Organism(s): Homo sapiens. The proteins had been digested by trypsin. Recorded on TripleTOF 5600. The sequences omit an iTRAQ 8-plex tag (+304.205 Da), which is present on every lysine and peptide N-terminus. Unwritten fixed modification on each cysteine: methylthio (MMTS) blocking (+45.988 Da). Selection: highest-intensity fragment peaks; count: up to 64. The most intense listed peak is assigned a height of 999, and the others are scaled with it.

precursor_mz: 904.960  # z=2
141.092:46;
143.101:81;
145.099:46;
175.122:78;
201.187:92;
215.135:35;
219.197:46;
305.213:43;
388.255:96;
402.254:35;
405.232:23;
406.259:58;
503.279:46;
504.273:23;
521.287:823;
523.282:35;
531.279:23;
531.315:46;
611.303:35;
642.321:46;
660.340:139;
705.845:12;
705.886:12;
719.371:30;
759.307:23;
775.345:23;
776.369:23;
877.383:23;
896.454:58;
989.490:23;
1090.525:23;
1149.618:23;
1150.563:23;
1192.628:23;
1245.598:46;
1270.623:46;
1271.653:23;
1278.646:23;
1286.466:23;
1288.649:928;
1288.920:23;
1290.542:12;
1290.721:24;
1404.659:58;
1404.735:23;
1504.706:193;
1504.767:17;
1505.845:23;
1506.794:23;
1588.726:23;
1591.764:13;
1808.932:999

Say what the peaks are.
y1 (175.122), y4 (531.279), y5 (660.340), y6 (775.345), y8 (989.490), y9 (1090.525), y11 (1288.649), b1 (406.259), b2 (521.287), b9 (1278.646), y5-H2O (642.321), y11-H2O (1270.623), b2-H2O (503.279), prec-NH3^2 (896.454), cleaved tag (305.213)

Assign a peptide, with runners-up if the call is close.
{"TDPTTLTDEEINR": "99%"}

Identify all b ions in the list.
b1, b2 and b9.

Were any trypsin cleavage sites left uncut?
It has none.

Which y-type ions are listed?
y1, y4, y5, y6, y8, y9 and y11.

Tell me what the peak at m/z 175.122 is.
At m/z 175.122 the ion is y1, which denotes the last residue (R), charge 1+.